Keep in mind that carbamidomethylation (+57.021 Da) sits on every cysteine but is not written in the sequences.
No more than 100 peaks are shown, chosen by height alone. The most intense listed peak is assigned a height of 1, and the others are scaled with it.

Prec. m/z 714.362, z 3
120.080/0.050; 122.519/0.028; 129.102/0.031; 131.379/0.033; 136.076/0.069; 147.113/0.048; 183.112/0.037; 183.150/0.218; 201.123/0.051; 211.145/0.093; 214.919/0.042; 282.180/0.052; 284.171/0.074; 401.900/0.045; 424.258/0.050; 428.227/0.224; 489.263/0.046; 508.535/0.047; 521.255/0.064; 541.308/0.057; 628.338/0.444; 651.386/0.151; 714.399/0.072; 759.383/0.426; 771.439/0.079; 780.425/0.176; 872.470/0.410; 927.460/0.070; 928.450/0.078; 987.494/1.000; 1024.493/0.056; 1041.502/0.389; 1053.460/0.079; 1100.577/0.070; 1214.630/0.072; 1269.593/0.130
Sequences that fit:
1. IPINVNEM[+15.9949]NIDLMSISGHK: confident, 99%
Bond coverage: 13 of 18 | Protein match: cysteine desulfurase (LOC113493504, A0A7E5VG99) | Organism: Trichoplusia ni | Neutral mass: 2140.064 Da
Peak annotations: 987.494 y9; 628.338 y6; 759.383 y7; 872.470 y8; 1041.502 b9; 428.227 y4; 183.150 a2; 780.425 b7; 651.386 b6; 1269.593 b11; 211.145 b2; 284.171 y2; 1214.630 y11; 1100.577 y10; 927.460 b8; 541.308 y5; 1024.493 b9-NH3; 201.123 int. SI; 424.258 int. PINV; 147.113 y1; 183.112 int. SI-H2O; 129.102 y1-H2O

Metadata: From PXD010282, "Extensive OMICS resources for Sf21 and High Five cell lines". Species listed for the study: Spodoptera frugiperda and Trichoplusia ni. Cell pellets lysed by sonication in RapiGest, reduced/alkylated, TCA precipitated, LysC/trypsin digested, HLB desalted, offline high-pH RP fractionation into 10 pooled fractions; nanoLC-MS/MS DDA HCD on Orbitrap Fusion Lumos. Sample conditions: strain: High Five; material: cells; extract: tryptic peptides, high pH reversed-phase prefractionated; method: MaxQuant Andromeda peak list, HCD FTMS. Enzyme used for proteolysis: trypsin. The peak lists were processed by MaxQuant, which moves fragments of known charge to their 1+ m/z.